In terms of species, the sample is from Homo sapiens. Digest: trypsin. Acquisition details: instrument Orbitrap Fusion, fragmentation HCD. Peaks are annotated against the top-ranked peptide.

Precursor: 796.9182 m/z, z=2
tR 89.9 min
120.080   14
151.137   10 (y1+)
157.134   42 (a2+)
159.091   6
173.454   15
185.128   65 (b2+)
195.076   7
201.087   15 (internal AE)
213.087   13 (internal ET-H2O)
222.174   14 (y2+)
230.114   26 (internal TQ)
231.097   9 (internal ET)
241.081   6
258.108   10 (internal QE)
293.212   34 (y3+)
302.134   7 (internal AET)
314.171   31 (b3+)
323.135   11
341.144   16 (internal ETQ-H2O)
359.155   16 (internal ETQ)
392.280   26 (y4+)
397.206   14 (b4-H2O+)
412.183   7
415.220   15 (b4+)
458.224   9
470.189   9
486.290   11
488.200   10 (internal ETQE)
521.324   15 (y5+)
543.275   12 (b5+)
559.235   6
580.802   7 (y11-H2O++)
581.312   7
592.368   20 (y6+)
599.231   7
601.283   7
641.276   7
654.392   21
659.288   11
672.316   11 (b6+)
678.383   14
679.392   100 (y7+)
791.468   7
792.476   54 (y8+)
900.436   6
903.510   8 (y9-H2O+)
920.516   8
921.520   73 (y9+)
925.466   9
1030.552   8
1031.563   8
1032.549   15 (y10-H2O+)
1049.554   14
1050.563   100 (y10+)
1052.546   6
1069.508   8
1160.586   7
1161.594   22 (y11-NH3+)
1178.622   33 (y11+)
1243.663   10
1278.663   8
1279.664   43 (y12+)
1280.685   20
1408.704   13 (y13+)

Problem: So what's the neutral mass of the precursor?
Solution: From (m/z − 1.00728) × 2 we get 1591.822 Da.

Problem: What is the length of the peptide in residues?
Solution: It has 15 residues.

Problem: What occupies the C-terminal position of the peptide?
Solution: Lysine (K)

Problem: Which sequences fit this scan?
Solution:
* LAETQEEISAEVAAK[Label:2H(4)] (99%)

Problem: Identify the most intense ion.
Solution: The signal at m/z 1050.563 is annotated y10+: the last 10 residues (EEISAEVAAK), charge 1+.

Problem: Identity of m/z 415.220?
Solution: m/z 415.220 is b4+: the first 4 residues (LAET), charge 1+.